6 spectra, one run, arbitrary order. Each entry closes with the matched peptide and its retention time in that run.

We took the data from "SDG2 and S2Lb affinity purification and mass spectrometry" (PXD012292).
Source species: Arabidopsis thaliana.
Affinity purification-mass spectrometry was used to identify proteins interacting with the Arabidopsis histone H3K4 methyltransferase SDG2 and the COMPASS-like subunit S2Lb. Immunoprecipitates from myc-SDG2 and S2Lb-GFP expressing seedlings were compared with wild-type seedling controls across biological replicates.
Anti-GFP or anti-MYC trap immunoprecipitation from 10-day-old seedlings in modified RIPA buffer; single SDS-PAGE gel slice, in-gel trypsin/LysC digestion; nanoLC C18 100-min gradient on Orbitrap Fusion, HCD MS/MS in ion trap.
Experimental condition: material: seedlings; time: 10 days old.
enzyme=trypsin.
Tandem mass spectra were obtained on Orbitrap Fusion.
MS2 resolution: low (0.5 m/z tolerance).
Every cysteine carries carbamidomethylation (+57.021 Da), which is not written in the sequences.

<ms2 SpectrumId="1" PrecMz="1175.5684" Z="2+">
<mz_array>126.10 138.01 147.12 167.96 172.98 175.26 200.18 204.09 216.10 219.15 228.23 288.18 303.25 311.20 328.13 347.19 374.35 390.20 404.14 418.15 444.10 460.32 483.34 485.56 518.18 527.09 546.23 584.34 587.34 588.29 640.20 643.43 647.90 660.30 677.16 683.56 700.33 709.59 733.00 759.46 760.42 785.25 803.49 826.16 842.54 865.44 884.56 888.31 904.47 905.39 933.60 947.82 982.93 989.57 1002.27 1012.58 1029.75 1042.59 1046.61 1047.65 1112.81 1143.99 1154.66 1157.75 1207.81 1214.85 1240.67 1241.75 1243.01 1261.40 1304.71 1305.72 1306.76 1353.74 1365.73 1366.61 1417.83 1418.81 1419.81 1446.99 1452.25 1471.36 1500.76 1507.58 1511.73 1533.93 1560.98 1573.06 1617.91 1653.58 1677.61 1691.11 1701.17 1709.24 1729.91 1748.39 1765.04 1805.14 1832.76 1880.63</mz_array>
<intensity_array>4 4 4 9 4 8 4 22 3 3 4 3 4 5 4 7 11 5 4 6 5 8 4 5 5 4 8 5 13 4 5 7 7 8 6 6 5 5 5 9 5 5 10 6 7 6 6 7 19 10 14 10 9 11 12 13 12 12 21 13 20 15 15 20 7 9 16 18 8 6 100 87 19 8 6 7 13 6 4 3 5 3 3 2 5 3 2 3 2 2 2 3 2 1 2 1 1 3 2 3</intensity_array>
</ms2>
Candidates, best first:
1. FAQAQNCLLPM[+15.9949]GVTSENVAQR [0.99]
Ions assigned:
m/z 175.26: y1 +R
m/z 303.25: y2 +Q
m/z 374.35: y3 +A
m/z 587.34: y5 +NV
m/z 803.49: y7 +SE
m/z 904.47: y8 +T
m/z 1207.81: y11 +M[+15.9949]GV
m/z 1304.71: y12 +P
m/z 1417.83: y13 +L
m/z 709.59: y13^2+
m/z 219.15: b2 +FA
m/z 347.19: b3 +Q
m/z 418.15: b4 +A
m/z 546.23: b5 +Q
m/z 660.30: b6 +N
m/z 933.60: b8 +CL
m/z 1046.61: b9 +L
m/z 1042.59: y10-H2O
m/z 643.43: b6-NH3
m/z 1617.91: b15-NH3
m/z 390.20: a4
m/z 588.29: y5 isotope
m/z 905.39: y8 isotope
m/z 1047.65: b9 isotope
m/z 1305.72: y12 isotope
Recorded at 58.6 min

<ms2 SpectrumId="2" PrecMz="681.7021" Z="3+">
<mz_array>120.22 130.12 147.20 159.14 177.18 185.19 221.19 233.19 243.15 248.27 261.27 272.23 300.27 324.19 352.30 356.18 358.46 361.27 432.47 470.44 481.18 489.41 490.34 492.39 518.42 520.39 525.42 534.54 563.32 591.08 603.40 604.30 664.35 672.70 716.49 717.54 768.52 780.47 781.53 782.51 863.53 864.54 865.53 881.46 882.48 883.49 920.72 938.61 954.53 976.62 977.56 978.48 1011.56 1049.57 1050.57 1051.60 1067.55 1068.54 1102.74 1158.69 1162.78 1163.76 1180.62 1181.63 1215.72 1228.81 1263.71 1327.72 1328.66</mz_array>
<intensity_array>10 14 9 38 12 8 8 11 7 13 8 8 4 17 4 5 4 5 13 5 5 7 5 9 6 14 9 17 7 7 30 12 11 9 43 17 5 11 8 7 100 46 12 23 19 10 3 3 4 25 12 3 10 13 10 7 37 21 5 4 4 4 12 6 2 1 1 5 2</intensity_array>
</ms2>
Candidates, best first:
1. IAPHVMMTWIFLNQITK [0.99]
Ions assigned:
m/z 147.20: y1 +K
m/z 248.27: y2 +T
m/z 361.27: y3 +I
m/z 489.41: y4 +Q
m/z 603.40: y5 +N
m/z 716.49: y6 +L
m/z 863.53: y7 +F
m/z 976.62: y8 +I
m/z 1162.78: y9 +W
m/z 1263.71: y10 +T
m/z 185.19: b2 +IA
m/z 518.42: b5 +PHV
m/z 780.47: b7 +MM
m/z 1067.55: b9 +TW
m/z 534.54: b9^2+
m/z 1180.62: b10 +I
m/z 591.08: b10^2+
m/z 1327.72: b11 +F
m/z 664.35: b11^2+
m/z 130.12: y1-NH3
m/z 1049.57: b9-H2O
m/z 525.42: b9-H2O^2+
m/z 432.47: y7^2+ or b8-H2O^2+
m/z 881.46: b8 or y14^2+
m/z 120.22: imm F
m/z 159.14: imm W
m/z 604.30: y5 isotope
m/z 717.54: y6 isotope
m/z 864.54: y7 isotope
m/z 977.56: y8 isotope
m/z 1050.57: b9-H2O isotope
m/z 1068.54: b9 isotope
m/z 1163.76: y9 isotope
m/z 1181.63: b10 isotope
m/z 1328.66: b11 isotope
Recorded at 92.9 min

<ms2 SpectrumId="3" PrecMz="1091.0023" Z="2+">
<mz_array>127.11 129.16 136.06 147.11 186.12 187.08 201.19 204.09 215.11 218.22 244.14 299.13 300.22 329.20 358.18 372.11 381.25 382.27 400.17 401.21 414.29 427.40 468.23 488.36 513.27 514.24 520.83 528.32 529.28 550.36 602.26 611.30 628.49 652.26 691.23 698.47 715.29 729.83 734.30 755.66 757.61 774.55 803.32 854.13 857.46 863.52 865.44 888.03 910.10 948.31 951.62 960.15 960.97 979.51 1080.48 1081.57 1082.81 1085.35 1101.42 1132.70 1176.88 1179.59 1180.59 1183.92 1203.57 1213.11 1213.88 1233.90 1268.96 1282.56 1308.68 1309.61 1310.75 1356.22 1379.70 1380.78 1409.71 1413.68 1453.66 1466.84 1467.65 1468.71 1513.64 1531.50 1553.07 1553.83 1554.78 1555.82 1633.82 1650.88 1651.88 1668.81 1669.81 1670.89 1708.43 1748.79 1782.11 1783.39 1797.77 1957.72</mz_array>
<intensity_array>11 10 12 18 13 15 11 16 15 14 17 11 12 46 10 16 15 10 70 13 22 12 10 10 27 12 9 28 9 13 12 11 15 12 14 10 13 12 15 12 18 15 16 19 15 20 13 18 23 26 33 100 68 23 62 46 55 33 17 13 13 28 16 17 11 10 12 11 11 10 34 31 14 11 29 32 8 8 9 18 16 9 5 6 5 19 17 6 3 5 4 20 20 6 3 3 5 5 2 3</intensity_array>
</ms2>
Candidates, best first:
1. DVNALDSSAEVTNSSYFYAK [0.99]
Ions assigned:
m/z 147.11: y1 +K
m/z 218.22: y2 +A
m/z 381.25: y3 +Y
m/z 528.32: y4 +F
m/z 865.44: y7 +SSY
m/z 979.51: y8 +N
m/z 1080.48: y9 +T
m/z 1179.59: y10 +V
m/z 1308.68: y11 +E
m/z 1379.70: y12 +A
m/z 1466.84: y13 +S
m/z 1553.83: y14 +S
m/z 1668.81: y15 +D
m/z 215.11: b2 +DV
m/z 329.20: b3 +N
m/z 400.17: b4 +A
m/z 513.27: b5 +L
m/z 628.49: b6 +D
m/z 715.29: b7 +S
m/z 1101.42: b11
m/z 129.16: y1-H2O
m/z 201.19: y2-NH3
m/z 1650.88: y15-H2O
m/z 611.30: b6-NH3
m/z 698.47: b7-NH3
m/z 187.08: a2
m/z 136.06: imm Y
m/z 401.21: b4 isotope
m/z 514.24: b5 isotope
m/z 529.28: y4 isotope
m/z 1081.57: y9 isotope
m/z 1180.59: y10 isotope
m/z 1309.61: y11 isotope
m/z 1467.65: y13 isotope
m/z 1554.78: y14 isotope
m/z 1651.88: y15-H2O isotope
m/z 1669.81: y15 isotope
Recorded at 72.5 min

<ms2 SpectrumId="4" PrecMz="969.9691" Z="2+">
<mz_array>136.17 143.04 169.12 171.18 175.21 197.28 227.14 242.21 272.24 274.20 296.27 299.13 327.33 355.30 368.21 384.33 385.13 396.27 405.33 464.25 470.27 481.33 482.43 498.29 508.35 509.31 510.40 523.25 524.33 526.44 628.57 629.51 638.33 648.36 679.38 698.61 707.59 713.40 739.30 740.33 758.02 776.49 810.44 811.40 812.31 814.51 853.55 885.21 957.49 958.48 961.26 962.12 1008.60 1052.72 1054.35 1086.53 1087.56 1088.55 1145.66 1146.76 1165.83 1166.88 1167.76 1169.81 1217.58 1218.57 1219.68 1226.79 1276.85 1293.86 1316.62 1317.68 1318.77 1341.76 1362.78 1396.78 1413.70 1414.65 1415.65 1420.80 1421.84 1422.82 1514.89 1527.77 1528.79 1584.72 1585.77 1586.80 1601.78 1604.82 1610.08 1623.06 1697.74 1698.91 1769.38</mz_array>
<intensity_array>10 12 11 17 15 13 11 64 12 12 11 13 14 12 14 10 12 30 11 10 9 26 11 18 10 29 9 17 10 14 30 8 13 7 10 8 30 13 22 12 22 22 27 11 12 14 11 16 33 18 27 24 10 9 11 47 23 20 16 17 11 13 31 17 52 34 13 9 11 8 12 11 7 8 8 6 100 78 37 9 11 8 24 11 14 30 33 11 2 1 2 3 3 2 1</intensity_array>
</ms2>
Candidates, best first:
1. GIAIGNPVMEFATDFNSR [0.99]
Ions assigned:
m/z 175.21: y1 +R
m/z 523.25: y4 +FNS
m/z 638.33: y5 +D
m/z 739.30: y6 +T
m/z 810.44: y7 +A
m/z 957.49: y8 +F
m/z 1086.53: y9 +E
m/z 1217.58: y10 +M
m/z 1316.62: y11 +V
m/z 1413.70: y12 +P
m/z 707.59: y12^2+
m/z 1527.77: y13 +N
m/z 1584.72: y14 +G
m/z 1697.74: y15 +I
m/z 885.21: y16^2+ +A
m/z 171.18: b2 +GI
m/z 242.21: b3 +A
m/z 355.30: b4 +I
m/z 526.44: b6 +GN
m/z 853.55: b9 +PVM
m/z 1396.78: y12-NH3
m/z 698.61: y12-H2O^2+
m/z 508.35: b6-H2O
m/z 509.31: b6-NH3
m/z 327.33: a4
m/z 384.33: a5
m/z 498.29: a6
m/z 961.26: parent-H2O^2+
m/z 510.40: b6-NH3 isotope
m/z 740.33: y6 isotope
m/z 811.40: y7 isotope
m/z 958.48: y8 isotope
m/z 1087.56: y9 isotope
m/z 1218.57: y10 isotope
m/z 1317.68: y11 isotope
m/z 1414.65: y12 isotope
m/z 1585.77: y14 isotope
m/z 1698.91: y15 isotope
Recorded at 95.1 min

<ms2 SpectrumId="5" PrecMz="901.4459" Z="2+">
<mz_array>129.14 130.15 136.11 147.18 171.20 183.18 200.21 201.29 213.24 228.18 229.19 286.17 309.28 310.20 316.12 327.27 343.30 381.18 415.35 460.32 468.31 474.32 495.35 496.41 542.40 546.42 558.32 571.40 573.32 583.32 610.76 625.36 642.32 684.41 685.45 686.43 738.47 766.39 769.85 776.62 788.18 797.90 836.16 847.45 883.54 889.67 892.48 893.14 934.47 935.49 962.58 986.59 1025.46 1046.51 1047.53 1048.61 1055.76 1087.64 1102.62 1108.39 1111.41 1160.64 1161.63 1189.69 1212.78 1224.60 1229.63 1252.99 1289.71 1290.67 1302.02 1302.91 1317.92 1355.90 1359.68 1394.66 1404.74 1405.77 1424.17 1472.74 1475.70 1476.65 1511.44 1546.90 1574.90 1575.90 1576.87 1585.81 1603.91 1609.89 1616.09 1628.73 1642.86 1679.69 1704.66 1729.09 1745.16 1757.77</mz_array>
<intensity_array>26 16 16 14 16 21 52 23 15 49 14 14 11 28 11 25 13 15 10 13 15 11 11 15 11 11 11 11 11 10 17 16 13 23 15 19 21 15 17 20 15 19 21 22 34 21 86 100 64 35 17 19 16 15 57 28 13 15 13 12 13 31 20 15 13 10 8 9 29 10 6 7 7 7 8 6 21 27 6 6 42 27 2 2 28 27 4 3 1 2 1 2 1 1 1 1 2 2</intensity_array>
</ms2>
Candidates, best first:
1. QVVADELLSYTDSFSK [0.98]
Ions assigned:
m/z 147.18: y1 +K
m/z 468.31: y4 +SFS
m/z 583.32: y5 +D
m/z 684.41: y6 +T
m/z 847.45: y7 +Y
m/z 934.47: y8 +S
m/z 1047.53: y9 +L
m/z 1160.64: y10 +L
m/z 1289.71: y11 +E
m/z 1404.74: y12 +D
m/z 1475.70: y13 +A
m/z 1574.90: y14 +V
m/z 788.18: y14^2+
m/z 228.18: b2 +QV
m/z 327.27: b3 +V
m/z 642.32: b6 +ADE
m/z 129.14: y1-H2O
m/z 309.28: b3-H2O
m/z 310.20: b3-NH3
m/z 495.35: b5-H2O
m/z 496.41: b5-NH3
m/z 625.36: b6-NH3
m/z 738.47: b7-NH3
m/z 200.21: a2
m/z 381.18: y3 or b4-NH3
m/z 892.48: parent-H2O^2+
m/z 136.11: imm Y
m/z 935.49: y8 isotope
m/z 1048.61: y9 isotope
m/z 1161.63: y10 isotope
m/z 1290.67: y11 isotope
m/z 1476.65: y13 isotope
m/z 1575.90: y14 isotope
Recorded at 82.8 min

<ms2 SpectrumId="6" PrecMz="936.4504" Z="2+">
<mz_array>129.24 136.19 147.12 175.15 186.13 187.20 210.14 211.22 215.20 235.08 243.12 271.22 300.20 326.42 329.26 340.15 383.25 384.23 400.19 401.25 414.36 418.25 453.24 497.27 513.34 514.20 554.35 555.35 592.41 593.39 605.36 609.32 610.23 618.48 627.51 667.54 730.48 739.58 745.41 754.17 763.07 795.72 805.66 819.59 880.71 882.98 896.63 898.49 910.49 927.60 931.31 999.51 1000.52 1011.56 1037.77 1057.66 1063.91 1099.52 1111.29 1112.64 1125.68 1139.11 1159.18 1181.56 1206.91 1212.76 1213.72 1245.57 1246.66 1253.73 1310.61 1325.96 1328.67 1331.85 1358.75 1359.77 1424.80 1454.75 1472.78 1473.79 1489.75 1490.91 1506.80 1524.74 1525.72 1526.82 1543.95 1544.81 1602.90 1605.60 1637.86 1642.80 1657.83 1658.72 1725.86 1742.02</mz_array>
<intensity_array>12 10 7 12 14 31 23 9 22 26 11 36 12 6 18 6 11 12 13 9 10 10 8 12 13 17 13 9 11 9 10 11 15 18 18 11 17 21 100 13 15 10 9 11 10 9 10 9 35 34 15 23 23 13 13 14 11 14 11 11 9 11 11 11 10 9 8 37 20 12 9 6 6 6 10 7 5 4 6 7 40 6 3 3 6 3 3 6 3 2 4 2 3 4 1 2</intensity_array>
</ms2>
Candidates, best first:
1. TINANIGMFGTM[+15.9949]KEITD [0.99]
Ions assigned:
m/z 235.08: y2 +TD
m/z 605.36: y5 +KEI
m/z 910.49: y8 +GTM[+15.9949]
m/z 1057.66: y9 +F
m/z 1245.57: y11 +GM
m/z 1358.75: y12 +I
m/z 1472.78: y13 +N
m/z 1543.95: y14 +A
m/z 1657.83: y15 +N
m/z 215.20: b2 +TI
m/z 329.26: b3 +N
m/z 400.19: b4 +A
m/z 514.20: b5 +N
m/z 627.51: b6 +I
m/z 1524.74: b14
m/z 1637.86: b15 +I
m/z 819.59: b15^2+
m/z 1454.75: y13-H2O
m/z 1525.72: y14-H2O
m/z 383.25: b4-NH3
m/z 497.27: b5-NH3
m/z 609.32: b6-H2O
m/z 610.23: b6-NH3
m/z 667.54: b7-NH3
m/z 1506.80: b14-H2O
m/z 187.20: a2
m/z 927.60: parent-H2O^2+
m/z 1246.66: y11 isotope
m/z 1359.77: y12 isotope
m/z 1473.79: y13 isotope
m/z 1658.72: y15 isotope
Recorded at 65.4 min